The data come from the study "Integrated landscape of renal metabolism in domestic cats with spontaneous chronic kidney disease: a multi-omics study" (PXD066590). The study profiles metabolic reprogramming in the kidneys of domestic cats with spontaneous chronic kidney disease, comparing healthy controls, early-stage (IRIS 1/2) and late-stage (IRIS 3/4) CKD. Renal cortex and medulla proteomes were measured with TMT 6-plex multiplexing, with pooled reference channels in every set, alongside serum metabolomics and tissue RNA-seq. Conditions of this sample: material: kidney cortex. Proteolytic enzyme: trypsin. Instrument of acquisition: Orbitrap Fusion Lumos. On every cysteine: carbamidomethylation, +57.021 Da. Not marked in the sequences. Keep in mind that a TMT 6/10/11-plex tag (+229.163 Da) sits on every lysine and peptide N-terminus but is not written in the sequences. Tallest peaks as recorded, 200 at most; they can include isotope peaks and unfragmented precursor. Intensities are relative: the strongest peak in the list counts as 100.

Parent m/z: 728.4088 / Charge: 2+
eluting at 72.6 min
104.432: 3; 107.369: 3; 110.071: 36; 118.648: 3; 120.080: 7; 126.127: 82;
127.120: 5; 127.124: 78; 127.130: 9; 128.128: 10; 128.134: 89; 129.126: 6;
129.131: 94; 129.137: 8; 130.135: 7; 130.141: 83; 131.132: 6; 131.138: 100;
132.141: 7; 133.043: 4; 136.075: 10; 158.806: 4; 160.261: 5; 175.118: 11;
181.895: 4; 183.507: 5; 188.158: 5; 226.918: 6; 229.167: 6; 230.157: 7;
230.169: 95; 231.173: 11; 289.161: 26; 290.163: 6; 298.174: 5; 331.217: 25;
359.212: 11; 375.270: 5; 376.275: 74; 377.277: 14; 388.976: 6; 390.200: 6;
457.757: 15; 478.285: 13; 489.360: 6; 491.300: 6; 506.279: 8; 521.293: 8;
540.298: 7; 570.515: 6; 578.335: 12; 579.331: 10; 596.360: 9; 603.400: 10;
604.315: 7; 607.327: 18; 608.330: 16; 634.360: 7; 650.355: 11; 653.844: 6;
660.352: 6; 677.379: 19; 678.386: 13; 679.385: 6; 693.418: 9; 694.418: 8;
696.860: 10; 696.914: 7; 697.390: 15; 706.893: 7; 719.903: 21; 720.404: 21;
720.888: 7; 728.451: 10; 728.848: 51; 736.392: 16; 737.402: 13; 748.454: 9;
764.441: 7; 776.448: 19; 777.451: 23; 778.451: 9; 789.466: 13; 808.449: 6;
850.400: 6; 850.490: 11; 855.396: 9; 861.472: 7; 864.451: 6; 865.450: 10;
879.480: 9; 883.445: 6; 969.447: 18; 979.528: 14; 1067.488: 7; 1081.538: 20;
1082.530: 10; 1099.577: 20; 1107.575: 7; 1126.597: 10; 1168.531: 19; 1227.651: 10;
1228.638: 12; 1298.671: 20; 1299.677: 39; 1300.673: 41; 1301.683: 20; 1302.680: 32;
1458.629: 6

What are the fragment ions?
  376.275 y1
  491.300 y2
  578.335 y3
  736.392 y5
  331.217 b1
  478.285 b2
  607.327 b3
  720.404 b4
  1107.575 y8-H2O
  579.331 a3
  719.903 prec-NH3++
  390.200 FEI internal
  120.080 Imm-F
  230.169 cleaved tag
  126.127 reporter
  127.120 reporter
  127.124 reporter
  127.130 reporter
  128.128 reporter
  128.134 reporter
  129.126 reporter
  129.131 reporter
  129.137 reporter
  130.135 reporter
  130.141 reporter
  131.132 reporter
  131.138 reporter
  132.141 reporter M+1
  231.173 cleaved tag M+1
  377.277 y1 M+1

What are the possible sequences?
TFEISASDK (confidence 99%)
Likely co-fragmented peptide: EFYGENIK (2+, m/z 729.41): y2 489.360, b2 506.279, y3 603.400, y5 789.466, b6 969.447, b7 1082.530